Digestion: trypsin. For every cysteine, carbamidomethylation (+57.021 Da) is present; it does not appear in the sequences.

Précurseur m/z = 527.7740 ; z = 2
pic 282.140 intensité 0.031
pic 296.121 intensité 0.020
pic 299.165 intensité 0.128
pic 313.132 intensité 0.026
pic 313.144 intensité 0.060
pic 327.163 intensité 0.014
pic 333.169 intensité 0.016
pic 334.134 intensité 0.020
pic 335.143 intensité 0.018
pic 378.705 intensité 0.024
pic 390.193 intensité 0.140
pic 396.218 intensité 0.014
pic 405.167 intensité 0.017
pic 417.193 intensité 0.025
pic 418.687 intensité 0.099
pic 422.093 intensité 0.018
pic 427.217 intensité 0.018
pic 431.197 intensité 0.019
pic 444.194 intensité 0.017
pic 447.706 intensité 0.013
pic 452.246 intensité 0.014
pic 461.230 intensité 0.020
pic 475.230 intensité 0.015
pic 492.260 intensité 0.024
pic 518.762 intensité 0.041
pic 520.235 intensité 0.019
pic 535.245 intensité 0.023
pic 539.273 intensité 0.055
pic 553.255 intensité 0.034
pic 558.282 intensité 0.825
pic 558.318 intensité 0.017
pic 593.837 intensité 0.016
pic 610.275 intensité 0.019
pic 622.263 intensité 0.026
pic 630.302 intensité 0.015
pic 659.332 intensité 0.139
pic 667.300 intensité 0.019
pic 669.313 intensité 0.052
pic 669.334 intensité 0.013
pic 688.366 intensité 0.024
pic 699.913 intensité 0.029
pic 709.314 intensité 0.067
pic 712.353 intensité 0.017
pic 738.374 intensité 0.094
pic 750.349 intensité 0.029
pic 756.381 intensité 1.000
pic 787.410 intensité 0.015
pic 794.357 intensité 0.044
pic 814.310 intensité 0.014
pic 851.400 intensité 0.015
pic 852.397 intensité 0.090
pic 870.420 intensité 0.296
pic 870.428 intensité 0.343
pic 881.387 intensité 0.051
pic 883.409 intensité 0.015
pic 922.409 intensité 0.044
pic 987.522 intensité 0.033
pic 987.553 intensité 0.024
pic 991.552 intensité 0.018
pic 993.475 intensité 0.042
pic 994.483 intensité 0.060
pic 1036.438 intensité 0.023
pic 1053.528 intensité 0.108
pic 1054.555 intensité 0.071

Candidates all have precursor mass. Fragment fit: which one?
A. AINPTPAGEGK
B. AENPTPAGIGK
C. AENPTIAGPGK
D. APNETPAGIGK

(A)
Matched b and y ions by option: 9 for A, 2 for B, 1 for C and 2 for D.

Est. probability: 99%
Peak labels:
b3-NH3	282.140
b3	299.165
int. TPAG	327.163
y3	333.169
y8^2+	378.705
y4	390.193
b4	396.218
y5	461.230
y10^2+	492.260
p-H2O^2+	518.762
int. PTPAGE	553.255
y6	558.282
y7	659.332
y8-H2O	738.374
y8	756.381
y9-H2O	852.397
y9	870.428